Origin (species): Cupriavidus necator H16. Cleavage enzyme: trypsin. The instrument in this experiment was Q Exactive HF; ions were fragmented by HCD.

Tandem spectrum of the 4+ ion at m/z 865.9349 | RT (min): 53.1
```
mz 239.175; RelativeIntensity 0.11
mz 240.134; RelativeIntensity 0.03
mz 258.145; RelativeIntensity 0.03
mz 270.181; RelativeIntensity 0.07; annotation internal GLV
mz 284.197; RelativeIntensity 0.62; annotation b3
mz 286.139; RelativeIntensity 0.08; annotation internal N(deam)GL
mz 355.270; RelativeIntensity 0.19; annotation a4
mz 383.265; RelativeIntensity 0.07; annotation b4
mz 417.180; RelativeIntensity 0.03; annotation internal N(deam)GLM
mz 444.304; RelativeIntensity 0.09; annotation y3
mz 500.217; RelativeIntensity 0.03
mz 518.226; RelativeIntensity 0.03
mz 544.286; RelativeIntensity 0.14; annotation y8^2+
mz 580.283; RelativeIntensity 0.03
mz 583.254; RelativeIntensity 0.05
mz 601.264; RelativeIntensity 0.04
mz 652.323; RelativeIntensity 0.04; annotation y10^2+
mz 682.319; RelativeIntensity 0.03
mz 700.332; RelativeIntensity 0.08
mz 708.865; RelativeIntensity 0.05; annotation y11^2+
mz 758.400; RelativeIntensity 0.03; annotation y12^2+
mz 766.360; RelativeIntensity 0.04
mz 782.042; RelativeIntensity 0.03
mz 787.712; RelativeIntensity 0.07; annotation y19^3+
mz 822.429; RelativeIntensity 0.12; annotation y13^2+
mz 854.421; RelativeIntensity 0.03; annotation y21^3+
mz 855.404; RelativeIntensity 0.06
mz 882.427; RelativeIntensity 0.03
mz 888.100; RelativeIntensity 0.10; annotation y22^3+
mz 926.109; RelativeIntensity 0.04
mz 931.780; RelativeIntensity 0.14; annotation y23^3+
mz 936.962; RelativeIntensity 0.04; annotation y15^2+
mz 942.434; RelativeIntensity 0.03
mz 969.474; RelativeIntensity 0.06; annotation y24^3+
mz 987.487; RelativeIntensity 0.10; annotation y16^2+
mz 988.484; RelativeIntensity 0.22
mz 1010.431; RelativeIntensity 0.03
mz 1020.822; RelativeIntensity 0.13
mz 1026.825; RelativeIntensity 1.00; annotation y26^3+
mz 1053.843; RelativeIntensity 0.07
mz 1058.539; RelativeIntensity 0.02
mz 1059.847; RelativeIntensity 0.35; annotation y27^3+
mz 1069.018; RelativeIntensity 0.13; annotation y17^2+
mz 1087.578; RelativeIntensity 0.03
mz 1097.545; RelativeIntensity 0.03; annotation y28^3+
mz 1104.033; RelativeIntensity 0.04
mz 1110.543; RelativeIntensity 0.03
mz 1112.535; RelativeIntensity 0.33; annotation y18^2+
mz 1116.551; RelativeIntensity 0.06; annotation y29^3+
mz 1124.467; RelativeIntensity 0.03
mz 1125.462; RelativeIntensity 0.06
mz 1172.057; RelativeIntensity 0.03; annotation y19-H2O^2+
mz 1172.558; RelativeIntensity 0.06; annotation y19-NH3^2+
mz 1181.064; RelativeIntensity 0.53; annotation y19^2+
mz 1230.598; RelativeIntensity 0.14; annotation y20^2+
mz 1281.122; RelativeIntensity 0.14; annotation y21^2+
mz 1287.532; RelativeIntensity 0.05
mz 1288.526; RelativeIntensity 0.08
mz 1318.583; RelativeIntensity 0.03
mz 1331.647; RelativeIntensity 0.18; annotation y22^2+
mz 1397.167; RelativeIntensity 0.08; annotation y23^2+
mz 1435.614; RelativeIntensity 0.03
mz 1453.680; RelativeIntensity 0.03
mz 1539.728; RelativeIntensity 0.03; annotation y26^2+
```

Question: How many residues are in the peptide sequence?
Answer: 30 residues in total.

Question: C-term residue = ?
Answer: Arginine, i.e. R.

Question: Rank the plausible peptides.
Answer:
  LGLVN(deam)GLMTTVHSYTNDQVLTDVYHEDLRR (confidence 95%)

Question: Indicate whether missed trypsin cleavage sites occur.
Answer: n = 1; after R29.

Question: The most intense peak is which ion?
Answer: The identity of the m/z 1026.825 peak is y26^3+: the last 26 residues (NGLMTTVHSYTNDQVLTDVYHEDLRR), charge 3+.

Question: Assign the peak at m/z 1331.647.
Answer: m/z 1331.647 represents y22^2+, namely the last 22 residues (TTVHSYTNDQVLTDVYHEDLRR), charge 2+.